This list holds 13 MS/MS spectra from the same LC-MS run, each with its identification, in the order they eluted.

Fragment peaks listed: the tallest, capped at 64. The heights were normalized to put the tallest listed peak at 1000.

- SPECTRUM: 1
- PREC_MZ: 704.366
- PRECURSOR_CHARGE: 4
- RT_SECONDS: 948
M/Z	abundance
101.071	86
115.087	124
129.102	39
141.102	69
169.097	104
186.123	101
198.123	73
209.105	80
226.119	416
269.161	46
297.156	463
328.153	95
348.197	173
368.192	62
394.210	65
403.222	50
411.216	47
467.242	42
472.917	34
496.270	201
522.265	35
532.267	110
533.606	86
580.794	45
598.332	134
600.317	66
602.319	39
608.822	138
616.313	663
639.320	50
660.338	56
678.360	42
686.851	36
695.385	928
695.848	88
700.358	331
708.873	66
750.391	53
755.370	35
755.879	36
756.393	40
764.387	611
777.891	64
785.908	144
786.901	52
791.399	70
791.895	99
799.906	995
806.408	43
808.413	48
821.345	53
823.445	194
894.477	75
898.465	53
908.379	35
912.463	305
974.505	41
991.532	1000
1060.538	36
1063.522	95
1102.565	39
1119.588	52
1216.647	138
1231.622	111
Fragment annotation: 991.532 -> y10, 799.906 -> b15++, 695.385 -> y7, 616.313 -> b11++, 764.387 -> b14++, 297.156 -> internal PQA, 226.119 -> internal PQ, 700.358 -> b13++, 912.463 -> b17++, 496.270 -> y10++, 823.445 -> y8, 348.197 -> y7++, 1216.647 -> y12, 608.822 -> y12++, 598.332 -> y6, 1231.622 -> b11, 532.267 -> b9++, 169.097 -> internal PA, 791.895 -> b15-NH3++ M+1, 328.153 -> b3-H2O, 1063.522 -> b9, 533.606 -> b15+++, 101.071 -> imm(Q), 209.105 -> b2, 894.477 -> y9, 198.123 -> internal PQ-CO, 791.399 -> b15-NH3++, 141.102 -> internal PA-CO, 600.317 -> y12-NH3++, 394.210 -> internal QPAP, 368.192 -> internal AQPA, 1119.588 -> y11, 403.222 -> y8-H2O++, 639.320 -> b5, 411.216 -> b11+++, 580.794 -> b10++, 806.408 -> y8-NH3, 467.242 -> b13+++, 678.360 -> y7-NH3, 974.505 -> y10-NH3, 1102.565 -> y11-NH3, 1060.538 -> b20++, 755.879 -> b14-NH3++, 522.265 -> internal PQAQP
Sequence: HAHHRPQAQPAPAQAPQPAQPPATGPR
Confidence in the match: very high
Monoisotopic mass: 2813.4335 Da; Stretches of unproven order: H1-A2, H3-R5, P6-Q9, P12-A13, P22-R27

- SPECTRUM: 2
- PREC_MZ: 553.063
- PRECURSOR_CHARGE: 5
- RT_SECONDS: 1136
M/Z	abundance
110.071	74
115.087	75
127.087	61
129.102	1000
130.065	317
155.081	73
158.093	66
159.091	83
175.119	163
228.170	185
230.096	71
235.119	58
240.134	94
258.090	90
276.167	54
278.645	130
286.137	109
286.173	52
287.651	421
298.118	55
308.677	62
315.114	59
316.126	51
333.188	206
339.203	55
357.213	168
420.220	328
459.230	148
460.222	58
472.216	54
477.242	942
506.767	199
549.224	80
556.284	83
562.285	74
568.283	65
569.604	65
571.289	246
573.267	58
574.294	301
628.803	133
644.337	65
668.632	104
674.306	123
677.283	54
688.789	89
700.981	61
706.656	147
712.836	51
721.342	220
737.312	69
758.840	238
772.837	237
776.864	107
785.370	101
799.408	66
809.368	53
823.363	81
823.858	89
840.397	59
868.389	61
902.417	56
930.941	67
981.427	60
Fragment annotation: 477.242 -> y5, 287.651 -> y6++, 420.220 -> y4, 574.294 -> y6, 571.289 -> y12++, 721.342 -> y15++, 333.188 -> y3, 506.767 -> y11++, 228.170 -> b2, 357.213 -> b3, 175.119 -> y1, 459.230 -> y5-H2O, 706.656 -> y21+++, 628.803 -> y13++, 278.645 -> y6-H2O++, 674.306 -> y20+++, 776.864 -> y16-NH3++, 785.370 -> y16++, 258.090 -> internal PC[Carbamidomethyl], 159.091 -> imm(W), 556.284 -> y6-H2O, 549.224 -> internal PC[Carbamidomethyl]GPH, 110.071 -> imm(H), 562.285 -> y12-H2O++, 155.081 -> internal GP, 230.096 -> internal PC[Carbamidomethyl]-CO, 930.941 -> y19++, 799.408 -> y9, 158.093 -> y1-NH3, 569.604 -> y17+++, 644.337 -> b5, 127.087 -> internal GP-CO, 315.114 -> internal PC[Carbamidomethyl]G, 235.119 -> internal PH, 339.203 -> b3-H2O, 677.283 -> internal PC[Carbamidomethyl]GPHQ, 276.167 -> y2, 712.836 -> y15-NH3++
Sequence: VKEWTPC[Carbamidomethyl]GPHQGQDEGRGPAPGSGTR
Confidence in the match: very high
Monoisotopic mass: 2760.2787 Da; Stretches of unproven order: V1-K2, W4-T5, G8-P9, G12-Q13, G16-R17, G18-A20

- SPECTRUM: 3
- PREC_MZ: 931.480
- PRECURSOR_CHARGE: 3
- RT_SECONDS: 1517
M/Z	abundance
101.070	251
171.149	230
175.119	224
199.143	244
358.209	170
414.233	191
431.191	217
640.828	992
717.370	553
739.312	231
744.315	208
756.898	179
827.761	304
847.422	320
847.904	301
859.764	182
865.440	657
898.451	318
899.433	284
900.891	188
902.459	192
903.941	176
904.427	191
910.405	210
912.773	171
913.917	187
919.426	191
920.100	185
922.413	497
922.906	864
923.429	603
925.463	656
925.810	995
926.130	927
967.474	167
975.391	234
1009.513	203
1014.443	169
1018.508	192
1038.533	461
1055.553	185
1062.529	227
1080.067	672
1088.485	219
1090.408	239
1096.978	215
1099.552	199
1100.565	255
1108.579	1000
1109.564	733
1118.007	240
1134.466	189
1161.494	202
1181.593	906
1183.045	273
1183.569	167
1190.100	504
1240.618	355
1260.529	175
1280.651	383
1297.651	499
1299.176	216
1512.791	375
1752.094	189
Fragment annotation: 1108.579 -> y21++, 925.810 -> parent-NH3+++, 640.828 -> y12++, 1181.593 -> y22-NH3++, 1080.067 -> y20++, 717.370 -> y6, 1190.100 -> y22++, 1297.651 -> y24++, 1038.533 -> b20++, 1280.651 -> y12, 1512.791 -> b14, 1240.618 -> y23++, 898.451 -> y25+++, 1100.565 -> b10-NH3 M+1, 101.070 -> imm(Q), 199.143 -> b2, 171.149 -> a2, 175.119 -> y1, 1099.552 -> b10-NH3, 414.233 -> b4, 756.898 -> b14++
Sequence: VVNTYGPQTRPEGIPGSGHKPNSMLR
Confidence in the match: high
Monoisotopic mass: 2791.4188 Da; Stretches of unproven order: P7-I14, P15-K20, P21-L25

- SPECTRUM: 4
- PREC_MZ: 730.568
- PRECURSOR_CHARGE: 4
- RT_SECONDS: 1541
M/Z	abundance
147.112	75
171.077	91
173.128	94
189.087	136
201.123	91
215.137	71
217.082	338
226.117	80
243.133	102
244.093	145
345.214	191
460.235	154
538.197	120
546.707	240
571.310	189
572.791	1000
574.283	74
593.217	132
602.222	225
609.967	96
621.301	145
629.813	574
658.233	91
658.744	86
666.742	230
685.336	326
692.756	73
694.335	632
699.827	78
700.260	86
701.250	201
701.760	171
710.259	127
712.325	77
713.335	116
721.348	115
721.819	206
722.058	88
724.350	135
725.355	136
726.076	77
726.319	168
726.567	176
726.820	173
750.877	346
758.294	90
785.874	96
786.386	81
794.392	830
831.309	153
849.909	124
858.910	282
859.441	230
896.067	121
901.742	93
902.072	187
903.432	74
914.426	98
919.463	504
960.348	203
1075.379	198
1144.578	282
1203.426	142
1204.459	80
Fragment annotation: 572.791 -> y11++, 794.392 -> y15++, 694.335 -> y13++, 629.813 -> y12++, 919.463 -> y8, 750.877 -> y14++, 217.082 -> b2, 685.336 -> y13-H2O++, 858.910 -> y16++, 1144.578 -> y11, 666.742 -> b12++, 602.222 -> b11++, 960.348 -> b9, 701.250 -> b13-H2O++, 1075.379 -> b10, 345.214 -> y3, 571.310 -> y5, 902.072 -> y25+++ M+1, 726.567 -> parent-NH3++++ M+1, 726.820 -> parent-NH3++++ M+2, 726.319 -> parent-NH3++++, 460.235 -> y8++, 831.309 -> b8, 621.301 -> y12-NH3++, 244.093 -> internal DQ, 1203.426 -> b11, 189.087 -> a2, 593.217 -> b11-H2O++, 710.259 -> b13++, 849.909 -> y16-H2O++, 538.197 -> b10++, 243.133 -> internal LE, 914.426 -> y17-NH3++, 785.874 -> y15-NH3++, 173.128 -> internal SL-CO, 901.742 -> y25+++, 658.233 -> b12-NH3++, 201.123 -> internal SL, 758.294 -> b14-NH3++, 700.260 -> b7, 226.117 -> internal PGA, 726.076 -> parent-H2O++++, 147.112 -> y1, 215.137 -> internal LE-CO
Sequence: TDSGMHAMEDQESLENPGAPHNPEPTK
Confidence in the match: very high
Monoisotopic mass: 2918.2447 Da; Stretches of unproven order: T1-D2, S3-A7, P17-A19, P20-N22, P23-E24, P25-T26

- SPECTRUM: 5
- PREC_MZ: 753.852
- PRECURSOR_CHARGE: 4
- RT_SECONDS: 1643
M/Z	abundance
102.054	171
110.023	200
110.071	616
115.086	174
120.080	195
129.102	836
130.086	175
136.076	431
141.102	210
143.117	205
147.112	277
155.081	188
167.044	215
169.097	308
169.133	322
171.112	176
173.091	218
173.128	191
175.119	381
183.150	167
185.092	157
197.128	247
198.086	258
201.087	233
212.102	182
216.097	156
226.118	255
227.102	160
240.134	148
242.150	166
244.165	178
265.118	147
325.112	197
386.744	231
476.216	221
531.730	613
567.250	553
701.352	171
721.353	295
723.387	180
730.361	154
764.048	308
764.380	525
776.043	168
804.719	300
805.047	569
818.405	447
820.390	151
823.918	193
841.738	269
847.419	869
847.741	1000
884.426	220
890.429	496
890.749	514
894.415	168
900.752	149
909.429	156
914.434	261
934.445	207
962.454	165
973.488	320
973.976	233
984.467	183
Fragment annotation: 847.419 -> y22+++, 129.102 -> y1-H2O, 764.380 -> y20+++ M+1, 890.429 -> y23+++, 818.405 -> y21+++, 136.076 -> imm(Y), 973.488 -> y17++, 764.048 -> y20+++, 147.112 -> y1, 198.086 -> internal GSA-H2O, 386.744 -> y6++, 823.918 -> y14++, 130.086 -> y1-NH3, 102.054 -> imm(E), 701.352 -> y18+++, 216.097 -> internal GSA, 730.361 -> y19+++
Sequence: QGSAESYTSRPSDSDVSLEEDREALRK
Confidence in the match: high
Monoisotopic mass: 3011.4068 Da; Stretches of unproven order: Q1-A4, P11-D13, S14-D21, R22-R26

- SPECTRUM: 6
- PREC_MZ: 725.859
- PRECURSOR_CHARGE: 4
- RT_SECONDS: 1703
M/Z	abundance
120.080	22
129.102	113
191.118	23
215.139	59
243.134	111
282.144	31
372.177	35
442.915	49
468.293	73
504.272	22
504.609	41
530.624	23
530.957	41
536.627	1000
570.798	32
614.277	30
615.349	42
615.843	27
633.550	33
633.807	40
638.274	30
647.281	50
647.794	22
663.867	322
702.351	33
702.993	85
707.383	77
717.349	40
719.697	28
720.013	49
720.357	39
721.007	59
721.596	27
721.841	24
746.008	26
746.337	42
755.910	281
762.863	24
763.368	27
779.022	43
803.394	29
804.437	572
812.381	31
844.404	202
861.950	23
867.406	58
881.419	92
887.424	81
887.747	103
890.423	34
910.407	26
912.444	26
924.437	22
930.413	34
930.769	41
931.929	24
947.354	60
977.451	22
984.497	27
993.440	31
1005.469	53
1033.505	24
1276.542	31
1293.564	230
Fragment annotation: 536.627 -> y15+++, 804.437 -> y15++, 663.867 -> y12++, 755.910 -> y14++, 1293.564 -> b12, 707.383 -> y13++, 468.293 -> y4, 647.281 -> b12++, 442.915 -> y12+++, 615.349 -> y11++, 504.609 -> y14+++ M+1, 890.423 -> b8, 702.351 -> b6, 282.144 -> internal PPS, 1276.542 -> b12-NH3, 638.274 -> b12-H2O++, 803.394 -> b7, 721.596 -> parent-NH3++++, 721.841 -> parent-NH3++++ M+1, 191.118 -> a2, 861.950 -> y16++, 504.272 -> y14+++, 977.451 -> b9, 120.080 -> imm(F)
Sequence: AFKPEETSSNSDPPSPPVLNNSHPVPR
Confidence in the match: high
Monoisotopic mass: 2899.4100 Da; Stretches of unproven order: A1-E6, N10-S11, P17-H23, P24-R27

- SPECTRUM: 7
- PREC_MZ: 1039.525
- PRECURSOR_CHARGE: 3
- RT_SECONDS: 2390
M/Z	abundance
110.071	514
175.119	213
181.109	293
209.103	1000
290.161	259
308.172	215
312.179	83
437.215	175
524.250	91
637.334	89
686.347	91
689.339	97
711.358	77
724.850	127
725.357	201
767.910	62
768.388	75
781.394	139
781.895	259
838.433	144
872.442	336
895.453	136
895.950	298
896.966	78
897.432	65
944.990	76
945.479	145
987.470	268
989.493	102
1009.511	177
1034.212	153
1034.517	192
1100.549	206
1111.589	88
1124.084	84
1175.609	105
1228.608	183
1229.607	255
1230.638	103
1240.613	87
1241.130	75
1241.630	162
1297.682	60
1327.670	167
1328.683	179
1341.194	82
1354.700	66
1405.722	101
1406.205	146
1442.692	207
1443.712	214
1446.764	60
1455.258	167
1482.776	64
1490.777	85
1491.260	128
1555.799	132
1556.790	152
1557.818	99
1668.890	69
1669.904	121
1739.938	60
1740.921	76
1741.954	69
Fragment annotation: 209.103 -> b2, 110.071 -> imm(H), 872.442 -> y7, 181.109 -> a2, 987.470 -> y8, 290.161 -> b3-H2O, 781.895 -> b14++ M+1, 1229.607 -> y10 M+1, 308.172 -> b3, 175.119 -> y1, 1442.692 -> y12, 1100.549 -> y9, 725.357 -> b13++ M+1, 1228.608 -> y10, 1328.683 -> y11 M+1, 437.215 -> b4, 1327.670 -> y11, 1556.790 -> y13 M+1, 781.394 -> b14++, 895.453 -> b16++, 1555.799 -> y13, 724.850 -> b13++, 1669.904 -> y14 M+1, 989.493 -> y17++, 689.339 -> b12++, 686.347 -> y5, 524.250 -> b5, 637.334 -> b6, 1240.613 -> b11, 312.179 -> y2, 944.990 -> b17++, 768.388 -> y6-NH3, 1668.890 -> y14, 1739.938 -> y15
Sequence: HAVESLMEKNTHALLDVQLDSVC[Carbamidomethyl]TLHR
Confidence in the match: very high
Monoisotopic mass: 3115.5543 Da; Stretches of unproven order: H1-A2, M7-N10, S21-V22, C23-L25

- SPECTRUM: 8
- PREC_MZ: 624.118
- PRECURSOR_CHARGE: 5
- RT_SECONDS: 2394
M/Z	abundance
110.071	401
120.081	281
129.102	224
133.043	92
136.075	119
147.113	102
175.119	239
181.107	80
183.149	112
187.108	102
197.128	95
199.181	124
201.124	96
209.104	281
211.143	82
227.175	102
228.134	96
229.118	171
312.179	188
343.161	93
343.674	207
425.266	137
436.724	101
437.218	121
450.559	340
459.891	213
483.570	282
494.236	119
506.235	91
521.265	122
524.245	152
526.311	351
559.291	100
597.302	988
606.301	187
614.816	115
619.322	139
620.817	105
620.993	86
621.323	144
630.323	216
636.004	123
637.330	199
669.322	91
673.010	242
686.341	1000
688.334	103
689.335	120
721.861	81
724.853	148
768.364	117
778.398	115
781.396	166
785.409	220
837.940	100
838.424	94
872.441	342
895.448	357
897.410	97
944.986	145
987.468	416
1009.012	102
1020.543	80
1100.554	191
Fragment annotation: 686.341 -> y5, 597.302 -> b16+++, 987.468 -> y8, 110.071 -> imm(H), 895.448 -> b16++, 526.311 -> y4, 872.441 -> y7, 483.570 -> b13+++, 209.104 -> b2, 673.010 -> b18+++, 175.119 -> y1, 785.409 -> y6, 630.323 -> b17+++, 459.891 -> b12+++, 343.674 -> y5++, 637.330 -> b6, 1100.554 -> y9, 312.179 -> y2, 606.301 -> y10-NH3++, 229.118 -> internal VE, 781.396 -> b14++, 524.245 -> b5, 724.853 -> b13++, 944.986 -> b17++, 619.322 -> b6-H2O, 425.266 -> y3, 199.181 -> internal LL-CO, 521.265 -> b14+++, 437.218 -> b4, 689.335 -> b12++, 494.236 -> y8++, 768.364 -> b7, 614.816 -> y10++, 778.398 -> y13++, 187.108 -> internal SV, 227.175 -> internal LL, 1009.012 -> b18++, 436.724 -> y7++, 837.940 -> b15++, 897.410 -> b8, 228.134 -> internal VQ, 201.124 -> internal SL, 343.161 -> internal DVQ, 133.043 -> imm(C(cam)), 669.322 -> y5-NH3, 506.235 -> b5-H2O, 721.861 -> y12++, 181.107 -> a2
Sequence: HAVESLMEKNTHALLDVQLDSVC[Carbamidomethyl]TLHR
Confidence in the match: very high
Monoisotopic mass: 3115.5543 Da; Stretches of unproven order: H1-A2, V3-E4, K9-H12

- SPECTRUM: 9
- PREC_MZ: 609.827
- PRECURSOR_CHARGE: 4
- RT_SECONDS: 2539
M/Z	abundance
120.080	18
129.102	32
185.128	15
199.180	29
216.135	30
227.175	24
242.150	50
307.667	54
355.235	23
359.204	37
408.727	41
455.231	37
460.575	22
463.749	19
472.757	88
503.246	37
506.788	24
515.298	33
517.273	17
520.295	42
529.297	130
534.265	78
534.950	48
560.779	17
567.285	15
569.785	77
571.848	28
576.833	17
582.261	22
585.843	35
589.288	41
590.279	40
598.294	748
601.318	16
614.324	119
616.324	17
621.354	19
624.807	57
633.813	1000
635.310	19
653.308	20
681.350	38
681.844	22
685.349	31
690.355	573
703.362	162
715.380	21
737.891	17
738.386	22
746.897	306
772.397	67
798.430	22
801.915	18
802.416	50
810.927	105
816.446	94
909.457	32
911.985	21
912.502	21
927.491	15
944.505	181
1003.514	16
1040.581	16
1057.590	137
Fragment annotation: 633.813 -> y14++, 598.294 -> y13++, 690.355 -> y15++, 746.897 -> y16++, 944.505 -> b9, 703.362 -> b7, 1057.590 -> b10, 529.297 -> b10++, 614.324 -> y6, 810.927 -> y17++, 816.446 -> b8, 472.757 -> b9++, 534.265 -> y11++, 569.785 -> y12++, 772.397 -> y8, 624.807 -> y14-H2O++, 307.667 -> y6++, 242.150 -> internal LQ, 802.416 -> y17-NH3++, 520.295 -> b10-H2O++, 408.727 -> b8++, 589.288 -> y13-H2O++, 590.279 -> b6, 681.350 -> y15-H2O++, 359.204 -> y3, 455.231 -> y9++, 503.246 -> b5, 585.843 -> b11++, 909.457 -> y9, 685.349 -> b7-H2O, 216.135 -> b2, 199.180 -> internal LL-CO, 227.175 -> internal LL, 355.235 -> internal LLQ, 681.844 -> y15-NH3++, 460.575 -> y15+++, 798.430 -> b8-H2O, 738.386 -> y16-NH3++, 911.985 -> b19++, 715.380 -> y7, 463.749 -> b9-H2O++, 621.354 -> b12++, 801.915 -> y17-H2O++, 576.833 -> b11-H2O++, 517.273 -> y5, 737.891 -> y16-H2O++, 560.779 -> y12-H2O++, 185.128 -> internal LA
Sequence: SKSEASLLQLLAGAGTHGTPSAPSR
Confidence in the match: very high
Monoisotopic mass: 2435.2769 Da; Stretches of unproven order: S1-K2, S3-A5, G15-T16, S21-A22, P23-R25

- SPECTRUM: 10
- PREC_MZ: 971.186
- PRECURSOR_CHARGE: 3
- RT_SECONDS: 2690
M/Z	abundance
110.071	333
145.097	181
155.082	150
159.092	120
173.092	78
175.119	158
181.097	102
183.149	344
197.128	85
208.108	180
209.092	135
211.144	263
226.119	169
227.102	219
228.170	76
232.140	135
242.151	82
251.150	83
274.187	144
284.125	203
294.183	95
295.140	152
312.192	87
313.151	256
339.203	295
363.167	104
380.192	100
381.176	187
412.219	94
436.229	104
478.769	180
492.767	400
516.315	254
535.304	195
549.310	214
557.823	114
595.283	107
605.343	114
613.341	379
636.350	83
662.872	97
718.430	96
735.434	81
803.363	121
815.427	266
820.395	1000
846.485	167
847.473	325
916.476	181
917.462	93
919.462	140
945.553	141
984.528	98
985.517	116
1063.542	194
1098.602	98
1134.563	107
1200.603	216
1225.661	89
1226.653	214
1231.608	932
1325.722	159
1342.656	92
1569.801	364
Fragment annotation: 820.395 -> y7, 1231.608 -> y11, 492.767 -> b10-H2O++, 613.341 -> b12-H2O++, 1569.801 -> y14, 183.149 -> internal PL-CO, 110.071 -> imm(H), 847.473 -> b9-H2O, 339.203 -> internal PLQ, 211.144 -> internal PL, 313.151 -> internal QPS, 549.310 -> b11-H2O++, 1226.653 -> b12-NH3, 381.176 -> b4-NH3, 145.097 -> internal AT-CO, 208.108 -> b2-H2O, 226.119 -> b2, 1325.722 -> b13-NH3, 175.119 -> y1, 295.140 -> internal QPS-H2O, 155.082 -> internal AT-H2O, 919.462 -> y8, 209.092 -> b2-NH3, 232.140 -> y2, 803.363 -> y7-NH3, 985.517 -> b10-NH3, 605.343 -> internal PLTVGH, 1134.563 -> y10, 595.283 -> y5, 363.167 -> internal QFS, 436.229 -> internal GHLQ, 181.097 -> y3++, 380.192 -> b4-H2O, 984.528 -> b10-H2O, 1098.602 -> b11-NH3, 662.872 -> b13-H2O++, 294.183 -> internal TPL-H2O, 412.219 -> internal PSQV, 1225.661 -> b12-H2O, 312.192 -> internal TPL, 197.128 -> internal VP, 251.150 -> internal HL, 242.151 -> internal LQ, 173.092 -> internal AT
Sequence: QPATPLTVGHLQVPLQPSQVPQFSEGR
Confidence in the match: high
Monoisotopic mass: 2910.5352 Da; Stretches of unproven order: Q1-P2, A3-V13, P14-Q16, S18-Q19, P21-Q22, F23-S24

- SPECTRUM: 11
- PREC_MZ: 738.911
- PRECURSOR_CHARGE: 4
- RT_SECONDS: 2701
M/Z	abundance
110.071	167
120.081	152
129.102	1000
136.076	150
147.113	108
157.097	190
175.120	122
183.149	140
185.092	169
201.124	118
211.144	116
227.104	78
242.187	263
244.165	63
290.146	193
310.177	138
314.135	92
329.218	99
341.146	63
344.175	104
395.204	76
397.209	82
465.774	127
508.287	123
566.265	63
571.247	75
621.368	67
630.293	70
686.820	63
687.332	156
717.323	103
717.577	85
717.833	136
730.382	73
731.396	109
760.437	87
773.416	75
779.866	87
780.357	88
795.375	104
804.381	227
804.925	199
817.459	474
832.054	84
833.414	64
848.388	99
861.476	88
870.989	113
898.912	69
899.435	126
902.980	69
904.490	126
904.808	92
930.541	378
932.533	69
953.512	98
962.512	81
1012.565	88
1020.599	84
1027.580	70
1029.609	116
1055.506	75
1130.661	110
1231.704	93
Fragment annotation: 129.102 -> y1-H2O, 817.459 -> y7, 930.541 -> y8, 242.187 -> b2, 804.925 -> b15++, 110.071 -> imm(H), 136.076 -> imm(Y), 310.177 -> y2, 465.774 -> y8++, 904.490 -> y25+++, 1029.609 -> y9, 1130.661 -> y10, 731.396 -> b14-H2O++, 147.113 -> y1, 329.218 -> b3, 953.512 -> b18-H2O++, 1231.704 -> y11, 760.437 -> y6, 397.209 -> internal PLGE, 962.512 -> b18++, 395.204 -> internal LGSH, 1027.580 -> y19++, 902.980 -> b17-H2O++, 341.146 -> internal PNE
Sequence: IKSPNEMVGQKPLGEITTVLGSHLIYK
Confidence in the match: very high
Monoisotopic mass: 2951.6154 Da; Stretches of unproven order: I1-K2, P4-V8, G9-E15, S22-I25

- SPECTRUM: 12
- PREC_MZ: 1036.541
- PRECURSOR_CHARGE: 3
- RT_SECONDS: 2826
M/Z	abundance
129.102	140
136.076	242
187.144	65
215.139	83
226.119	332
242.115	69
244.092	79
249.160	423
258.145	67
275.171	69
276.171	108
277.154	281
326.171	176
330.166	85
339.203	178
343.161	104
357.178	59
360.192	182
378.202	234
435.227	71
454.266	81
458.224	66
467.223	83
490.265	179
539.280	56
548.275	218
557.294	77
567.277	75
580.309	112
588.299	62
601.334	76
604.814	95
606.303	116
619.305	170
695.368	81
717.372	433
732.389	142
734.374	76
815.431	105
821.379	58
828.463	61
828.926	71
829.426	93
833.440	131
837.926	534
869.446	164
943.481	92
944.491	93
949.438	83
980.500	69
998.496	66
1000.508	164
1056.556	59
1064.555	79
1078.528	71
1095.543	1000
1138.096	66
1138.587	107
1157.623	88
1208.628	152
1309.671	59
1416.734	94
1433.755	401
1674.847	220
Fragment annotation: 1095.543 -> y9, 717.372 -> y12++, 249.160 -> a2, 1433.755 -> b12, 226.119 -> internal PQ, 277.154 -> b2, 136.076 -> imm(Y), 378.202 -> b3, 548.275 -> y9++, 360.192 -> b3-H2O, 490.265 -> y4, 339.203 -> internal PQL, 326.171 -> internal PLD, 619.305 -> y5, 1000.508 -> y18++, 869.446 -> y7, 1208.628 -> y10, 732.389 -> y6, 129.102 -> y1-H2O, 833.440 -> b7, 580.309 -> internal PGSPQL, 276.171 -> internal FK, 815.431 -> b7-H2O, 343.161 -> internal DQV, 604.814 -> y10++, 1416.734 -> b12-NH3, 829.426 -> b15-NH3++, 944.491 -> y25+++, 943.481 -> y17-NH3++, 330.166 -> internal TLD, 215.139 -> internal LT, 467.223 -> internal HLES, 454.266 -> internal KPLD, 244.092 -> internal DQ, 1064.555 -> y19++, 734.374 -> b6, 567.277 -> internal PLDPGS, 435.227 -> y7++, 1078.528 -> y9-NH3, 828.926 -> b15-H2O++, 980.500 -> b8, 275.171 -> y2, 242.115 -> internal PGS, 258.145 -> y2-NH3, 458.224 -> internal TLDQ, 998.496 -> y8, 1138.096 -> y20++, 187.144 -> internal LT-CO, 588.299 -> b5-H2O, 1309.671 -> b23++, 357.178 -> internal LDQ
Sequence: YLTLDQVFKPLDPGSPQLPEHLESQQK
Confidence in the match: very high
Monoisotopic mass: 3106.5975 Da; Stretches of unproven order: Y1-L2, L4-Q6, P10-D12, P13-S15, P16-Q17, S24-Q25, Q26-K27

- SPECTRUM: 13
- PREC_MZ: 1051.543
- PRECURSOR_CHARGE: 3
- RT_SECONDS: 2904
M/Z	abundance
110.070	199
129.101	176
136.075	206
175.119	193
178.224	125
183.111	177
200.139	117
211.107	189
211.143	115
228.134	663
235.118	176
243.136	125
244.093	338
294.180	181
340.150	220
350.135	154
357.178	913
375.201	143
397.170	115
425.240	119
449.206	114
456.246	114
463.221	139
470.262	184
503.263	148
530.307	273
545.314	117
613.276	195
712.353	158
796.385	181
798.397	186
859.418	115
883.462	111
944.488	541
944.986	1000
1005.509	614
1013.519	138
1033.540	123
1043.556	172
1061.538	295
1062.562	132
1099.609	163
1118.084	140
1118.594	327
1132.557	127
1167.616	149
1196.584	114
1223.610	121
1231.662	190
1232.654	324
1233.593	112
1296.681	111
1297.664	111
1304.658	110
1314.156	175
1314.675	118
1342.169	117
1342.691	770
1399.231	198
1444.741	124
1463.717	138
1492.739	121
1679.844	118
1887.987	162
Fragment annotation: 944.986 -> y16++ M+1, 357.178 -> b3, 228.134 -> b2, 1005.509 -> y8, 944.488 -> y16++, 244.093 -> internal NE, 1118.594 -> y9, 1061.538 -> y18++, 530.307 -> y4, 340.150 -> b3-NH3, 136.075 -> imm(Y), 110.070 -> imm(H), 613.276 -> internal PTNYH, 1231.662 -> y10, 211.107 -> b2-NH3, 470.262 -> b4, 294.180 -> y2, 235.118 -> internal PH, 129.101 -> y1-H2O, 1887.987 -> y16, 350.135 -> internal GYE, 1167.616 -> y20++, 503.263 -> y8++, 1118.084 -> y19++, 463.221 -> internal ELGY, 1013.519 -> b9-H2O, 243.136 -> internal EL, 1223.610 -> y21-NH3++, 200.139 -> a2, 1342.169 -> y23++, 211.143 -> internal LP, 1304.658 -> y22-H2O++
Sequence: LNELGYEVLPHPPYSPDLLPTNYHVFK
Confidence in the match: high
Monoisotopic mass: 3151.6019 Da; Stretches of unproven order: L1-N2, G5-E7, P10-H11, P12-D17, P20-Y23, H24-V25, F26-K27

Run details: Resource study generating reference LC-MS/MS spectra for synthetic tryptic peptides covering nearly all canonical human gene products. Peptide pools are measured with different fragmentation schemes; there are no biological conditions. The sample: run type: standard. Fragmentation | HCD. Material: synthetic peptides.